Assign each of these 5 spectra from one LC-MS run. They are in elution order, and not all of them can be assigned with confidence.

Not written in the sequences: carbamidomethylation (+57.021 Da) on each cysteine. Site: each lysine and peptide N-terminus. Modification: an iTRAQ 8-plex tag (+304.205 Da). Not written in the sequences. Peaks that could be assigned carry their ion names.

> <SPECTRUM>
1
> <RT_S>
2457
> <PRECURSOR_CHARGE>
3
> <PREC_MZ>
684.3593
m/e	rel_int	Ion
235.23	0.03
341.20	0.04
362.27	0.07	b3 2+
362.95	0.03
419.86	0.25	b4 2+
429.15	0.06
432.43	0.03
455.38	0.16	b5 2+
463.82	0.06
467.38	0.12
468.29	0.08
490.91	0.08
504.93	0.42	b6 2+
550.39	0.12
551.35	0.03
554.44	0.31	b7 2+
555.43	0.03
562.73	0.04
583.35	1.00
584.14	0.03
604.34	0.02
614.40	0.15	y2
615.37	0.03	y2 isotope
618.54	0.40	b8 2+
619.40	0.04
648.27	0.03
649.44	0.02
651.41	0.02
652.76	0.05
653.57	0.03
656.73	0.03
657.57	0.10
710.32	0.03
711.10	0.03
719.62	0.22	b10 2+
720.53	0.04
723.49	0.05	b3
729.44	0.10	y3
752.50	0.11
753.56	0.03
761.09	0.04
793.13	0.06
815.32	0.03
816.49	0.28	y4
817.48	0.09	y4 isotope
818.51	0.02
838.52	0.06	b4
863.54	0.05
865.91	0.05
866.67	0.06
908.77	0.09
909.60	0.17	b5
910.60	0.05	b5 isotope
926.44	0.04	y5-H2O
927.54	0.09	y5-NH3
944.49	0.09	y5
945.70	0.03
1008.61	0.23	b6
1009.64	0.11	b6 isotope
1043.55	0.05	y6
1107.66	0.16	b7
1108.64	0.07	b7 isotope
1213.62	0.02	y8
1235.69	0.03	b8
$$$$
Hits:
1. RFDDAVVQSDM(+31.99)K [0.90]
Molecular formula: C73[13C]14H143N23[15N]2O29S | Precursor neutral mass: 2050.056 Da

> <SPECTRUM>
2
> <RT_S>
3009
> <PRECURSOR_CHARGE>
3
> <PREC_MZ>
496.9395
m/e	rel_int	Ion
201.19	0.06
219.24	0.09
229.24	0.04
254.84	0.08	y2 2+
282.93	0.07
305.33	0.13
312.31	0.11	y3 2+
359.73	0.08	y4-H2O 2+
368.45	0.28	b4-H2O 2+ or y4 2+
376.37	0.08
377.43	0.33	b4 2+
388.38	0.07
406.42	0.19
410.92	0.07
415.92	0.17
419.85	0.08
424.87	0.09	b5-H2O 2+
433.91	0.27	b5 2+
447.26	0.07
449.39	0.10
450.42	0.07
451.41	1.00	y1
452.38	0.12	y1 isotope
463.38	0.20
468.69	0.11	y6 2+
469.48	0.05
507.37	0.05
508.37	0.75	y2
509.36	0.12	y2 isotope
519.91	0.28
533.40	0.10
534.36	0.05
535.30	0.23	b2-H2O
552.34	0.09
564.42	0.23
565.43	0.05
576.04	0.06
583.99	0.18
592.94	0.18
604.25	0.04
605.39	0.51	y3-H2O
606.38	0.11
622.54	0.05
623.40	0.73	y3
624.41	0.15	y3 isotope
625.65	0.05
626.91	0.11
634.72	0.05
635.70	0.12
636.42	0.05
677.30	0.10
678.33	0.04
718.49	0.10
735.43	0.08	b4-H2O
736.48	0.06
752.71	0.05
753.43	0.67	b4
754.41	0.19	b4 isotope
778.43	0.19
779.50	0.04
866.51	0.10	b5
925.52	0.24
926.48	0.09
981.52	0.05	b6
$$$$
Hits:
1. M(+15.99)TISP(+15.99)DGK [0.90]
Molecular formula: C49[13C]14H109N15[15N]2O21S | Protein match: CEA cell adhesion molecule 18 (Ceacam18, D3ZXU3) | Position in protein: 187-194 | Precursor neutral mass: 1487.797 Da

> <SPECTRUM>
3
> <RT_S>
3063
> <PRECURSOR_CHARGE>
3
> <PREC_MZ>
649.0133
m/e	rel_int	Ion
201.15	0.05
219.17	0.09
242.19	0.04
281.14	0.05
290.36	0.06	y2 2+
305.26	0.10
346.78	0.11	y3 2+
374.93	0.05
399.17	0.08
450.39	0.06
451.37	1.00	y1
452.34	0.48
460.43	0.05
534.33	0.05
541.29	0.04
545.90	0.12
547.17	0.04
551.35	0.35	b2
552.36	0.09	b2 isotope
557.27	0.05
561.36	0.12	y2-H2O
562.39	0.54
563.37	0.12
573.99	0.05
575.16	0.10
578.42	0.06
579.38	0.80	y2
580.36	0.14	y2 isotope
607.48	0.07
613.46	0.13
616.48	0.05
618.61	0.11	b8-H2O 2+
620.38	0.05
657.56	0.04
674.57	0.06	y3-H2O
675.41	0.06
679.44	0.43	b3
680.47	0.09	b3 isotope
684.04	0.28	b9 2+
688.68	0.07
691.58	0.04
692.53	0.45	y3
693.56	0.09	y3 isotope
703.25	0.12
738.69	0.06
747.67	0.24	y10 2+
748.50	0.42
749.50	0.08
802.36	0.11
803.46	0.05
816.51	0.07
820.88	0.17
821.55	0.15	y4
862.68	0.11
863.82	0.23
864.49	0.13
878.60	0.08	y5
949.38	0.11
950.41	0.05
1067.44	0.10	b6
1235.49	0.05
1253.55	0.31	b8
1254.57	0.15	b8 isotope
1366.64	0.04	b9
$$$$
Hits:
1. FVQCP(+15.99)DGELQK [0.75]
Precursor neutral mass: 1944.018 Da

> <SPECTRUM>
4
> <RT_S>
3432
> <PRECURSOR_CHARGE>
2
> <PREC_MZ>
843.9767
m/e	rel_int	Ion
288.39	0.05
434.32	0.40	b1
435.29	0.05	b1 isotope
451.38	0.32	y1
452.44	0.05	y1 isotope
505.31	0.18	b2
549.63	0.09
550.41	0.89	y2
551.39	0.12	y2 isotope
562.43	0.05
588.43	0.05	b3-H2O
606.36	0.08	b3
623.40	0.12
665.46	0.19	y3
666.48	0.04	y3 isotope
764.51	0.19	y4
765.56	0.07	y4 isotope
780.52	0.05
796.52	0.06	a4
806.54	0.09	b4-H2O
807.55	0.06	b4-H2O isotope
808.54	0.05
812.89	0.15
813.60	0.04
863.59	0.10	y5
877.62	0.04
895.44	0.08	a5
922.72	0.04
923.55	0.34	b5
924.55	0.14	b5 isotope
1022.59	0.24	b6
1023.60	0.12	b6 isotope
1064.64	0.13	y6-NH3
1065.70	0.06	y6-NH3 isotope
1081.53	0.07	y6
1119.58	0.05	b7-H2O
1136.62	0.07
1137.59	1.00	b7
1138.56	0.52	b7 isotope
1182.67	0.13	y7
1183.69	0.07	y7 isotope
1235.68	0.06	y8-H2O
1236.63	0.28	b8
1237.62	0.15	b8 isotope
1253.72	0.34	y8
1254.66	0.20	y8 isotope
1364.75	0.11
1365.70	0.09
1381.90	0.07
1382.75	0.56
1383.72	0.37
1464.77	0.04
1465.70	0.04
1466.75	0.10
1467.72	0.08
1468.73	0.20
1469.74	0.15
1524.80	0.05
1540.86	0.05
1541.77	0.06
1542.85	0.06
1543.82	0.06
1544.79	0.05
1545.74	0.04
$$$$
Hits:
1. EATW(+31.99)VVDVK [0.90]
Molecular formula: C62[13C]14H123N17[15N]2O23 | Precursor neutral mass: 1685.939 Da

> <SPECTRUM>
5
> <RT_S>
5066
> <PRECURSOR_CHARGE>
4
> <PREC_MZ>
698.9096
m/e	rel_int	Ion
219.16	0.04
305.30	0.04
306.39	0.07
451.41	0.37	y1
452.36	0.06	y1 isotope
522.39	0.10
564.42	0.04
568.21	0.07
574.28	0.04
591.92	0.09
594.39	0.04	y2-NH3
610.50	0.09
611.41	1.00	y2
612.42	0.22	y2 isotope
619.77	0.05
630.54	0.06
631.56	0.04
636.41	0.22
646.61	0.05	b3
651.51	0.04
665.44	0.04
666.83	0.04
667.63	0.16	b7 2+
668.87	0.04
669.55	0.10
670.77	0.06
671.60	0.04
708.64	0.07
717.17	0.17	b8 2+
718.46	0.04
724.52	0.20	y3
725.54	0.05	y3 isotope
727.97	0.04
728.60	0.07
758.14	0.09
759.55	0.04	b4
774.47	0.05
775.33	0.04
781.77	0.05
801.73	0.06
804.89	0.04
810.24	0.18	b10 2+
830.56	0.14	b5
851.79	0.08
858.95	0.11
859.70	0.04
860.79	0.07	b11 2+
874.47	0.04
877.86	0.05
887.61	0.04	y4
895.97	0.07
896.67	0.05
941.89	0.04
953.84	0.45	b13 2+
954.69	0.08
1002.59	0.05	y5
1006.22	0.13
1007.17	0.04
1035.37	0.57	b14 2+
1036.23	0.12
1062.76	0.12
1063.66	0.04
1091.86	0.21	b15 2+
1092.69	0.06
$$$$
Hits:
1. ILDLAAKVDATADYICK [0.90]
Molecular formula: C104[13C]21H210N29[15N]3O36S | Protein match: ATP-citrate synthase (Acly, P16638) | Position in protein: 214-230 | Precursor neutral mass: 2791.609 Da | Specificity: one end was not made by the enzyme

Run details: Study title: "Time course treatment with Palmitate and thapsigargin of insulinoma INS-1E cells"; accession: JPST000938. The origin of the sample is Rattus rattus. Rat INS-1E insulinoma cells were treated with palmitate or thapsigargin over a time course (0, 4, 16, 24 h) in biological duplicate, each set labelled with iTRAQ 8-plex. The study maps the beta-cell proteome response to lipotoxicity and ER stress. Conditions of this sample: material: INS-1E insulinoma cells; strain: INS-1E. Digestion: trypsin. Peptides were fragmented with CID and the spectra were recorded on LTQ Orbitrap Velos. Low-resolution MS/MS; allow 0.5 m/z on fragment masses.